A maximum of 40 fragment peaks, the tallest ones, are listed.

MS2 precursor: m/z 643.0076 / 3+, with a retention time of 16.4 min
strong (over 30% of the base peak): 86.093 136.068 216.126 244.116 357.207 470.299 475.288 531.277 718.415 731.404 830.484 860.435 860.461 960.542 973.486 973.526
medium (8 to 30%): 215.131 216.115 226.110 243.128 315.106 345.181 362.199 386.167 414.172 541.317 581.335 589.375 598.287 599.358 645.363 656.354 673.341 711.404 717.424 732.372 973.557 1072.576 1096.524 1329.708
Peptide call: [+57.0215]-SVLIAGPC[+57.0215]VIESLENLR (possible, 40%)
Observed mass: 1926.001 Da
Peak assignments:
ion	m/z
b(3)	357.207
b(4)	470.299
y(6)	731.404
y(7)	860.435
y(8)	973.526
y(11)	1329.708

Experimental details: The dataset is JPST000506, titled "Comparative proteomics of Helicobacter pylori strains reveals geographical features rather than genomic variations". Recorded for this sample: organism: Helicobacter pylori. Proteins were proteolysed with trypsin.